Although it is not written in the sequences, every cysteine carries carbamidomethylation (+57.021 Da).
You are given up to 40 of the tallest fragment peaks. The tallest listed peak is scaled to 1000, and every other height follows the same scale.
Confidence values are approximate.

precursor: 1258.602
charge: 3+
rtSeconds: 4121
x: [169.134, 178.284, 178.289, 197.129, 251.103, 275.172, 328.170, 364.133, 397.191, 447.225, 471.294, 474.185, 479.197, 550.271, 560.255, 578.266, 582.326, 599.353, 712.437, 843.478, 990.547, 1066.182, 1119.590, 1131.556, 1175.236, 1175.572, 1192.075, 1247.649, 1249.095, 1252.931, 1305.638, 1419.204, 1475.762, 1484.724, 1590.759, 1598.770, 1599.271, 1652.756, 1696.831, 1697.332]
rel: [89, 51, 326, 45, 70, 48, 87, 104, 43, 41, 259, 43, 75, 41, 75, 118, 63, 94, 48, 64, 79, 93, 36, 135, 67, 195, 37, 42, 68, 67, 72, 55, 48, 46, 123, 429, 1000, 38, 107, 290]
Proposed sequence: YSMPVPMMNIINGGE[+14.0157]HADNNVDIQEFMIQPVGAK, probability 55% / YSMPVPMMNIINGGEHAD[+14.0157]NNVDIQEFMIQPVGAK, probability 25%
The peaks do not settle the modification site.
Fragment ions for the leading candidate:
y3	275.172
y5	471.294
y6	599.353
y7	712.437
y8	843.478
y9	990.547
y10	1119.590
y11	1247.649
y13	1475.762
y22^2	1192.075
y23^2	1249.095
y24^2	1305.638
y26^2	1419.204
y27^2	1484.724
y29^2	1598.770
y31^2	1696.831
y31^3	1131.556
y32^3	1175.236
b2	251.103
b4	479.197
b5	578.266
y6-NH3	582.326
b3-H2O	364.133
b5-H2O	560.255
a5	550.271
precursor-NH3^3	1252.931
internal PV-CO	169.134
internal PV	197.129
internal MPV	328.170
internal PMMN	474.185
y32^3 isotope	1175.572
y29^2 isotope	1599.271
y31^2 isotope	1697.332

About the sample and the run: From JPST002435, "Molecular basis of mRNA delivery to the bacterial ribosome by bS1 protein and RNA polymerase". The sample under study is from Escherichia coli. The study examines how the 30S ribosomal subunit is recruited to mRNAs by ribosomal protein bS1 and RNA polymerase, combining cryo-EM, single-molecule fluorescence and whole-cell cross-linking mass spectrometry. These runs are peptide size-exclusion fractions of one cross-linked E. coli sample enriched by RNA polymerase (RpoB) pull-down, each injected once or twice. Protease used: trypsin. The instrument in this experiment was Orbitrap Fusion Lumos; ions were fragmented by HCD.